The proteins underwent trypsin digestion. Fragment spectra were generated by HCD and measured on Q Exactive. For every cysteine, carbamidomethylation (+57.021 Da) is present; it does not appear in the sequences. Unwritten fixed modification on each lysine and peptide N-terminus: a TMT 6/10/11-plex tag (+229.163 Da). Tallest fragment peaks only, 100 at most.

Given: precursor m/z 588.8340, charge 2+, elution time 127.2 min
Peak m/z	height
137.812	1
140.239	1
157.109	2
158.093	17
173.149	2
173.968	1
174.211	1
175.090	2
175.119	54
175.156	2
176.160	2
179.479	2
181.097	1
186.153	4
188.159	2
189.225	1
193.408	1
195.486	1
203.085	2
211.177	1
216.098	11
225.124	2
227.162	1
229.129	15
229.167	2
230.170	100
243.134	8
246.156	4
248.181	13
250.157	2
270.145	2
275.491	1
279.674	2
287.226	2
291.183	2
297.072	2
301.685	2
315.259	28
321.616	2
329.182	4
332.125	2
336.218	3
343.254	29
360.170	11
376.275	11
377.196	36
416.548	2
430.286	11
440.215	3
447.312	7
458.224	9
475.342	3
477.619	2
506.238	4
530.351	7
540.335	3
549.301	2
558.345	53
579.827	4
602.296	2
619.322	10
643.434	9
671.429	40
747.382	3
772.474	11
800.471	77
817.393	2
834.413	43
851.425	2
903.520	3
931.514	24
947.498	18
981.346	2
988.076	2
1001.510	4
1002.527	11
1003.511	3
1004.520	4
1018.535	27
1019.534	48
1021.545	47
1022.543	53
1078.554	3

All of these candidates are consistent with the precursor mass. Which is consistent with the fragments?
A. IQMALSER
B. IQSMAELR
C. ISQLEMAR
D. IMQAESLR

C - ISQLEMAR. Matches among the b and y ions: 3 for A, 5 for B, 13 for C and 3 for D.

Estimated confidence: 0.99
What each peak is:
mz,ion
157.11,y1-H2O
158.09,y1-NH3
175.09,int. MA-CO
175.12,y1
203.09,int. MA
216.10,int. SQ
225.12,int. LE-H2O
229.13,y2-NH3
230.17,whole tag
243.13,int. LE
246.16,y2
315.26,a1
329.18,int. SQL
332.13,int. EMA
343.25,b1
360.17,y3-NH3
377.20,y3
430.29,b2
458.22,int. SQLE
506.24,y4
530.35,a3
540.34,b3-H2O
558.35,b3
579.83,parent-H2O²⁺
602.30,y5-NH3
619.32,y5
643.43,a4
671.43,b4
747.38,y6
772.47,a5
800.47,b5
817.39,y7-NH3
834.41,y7
903.52,a6
931.51,b6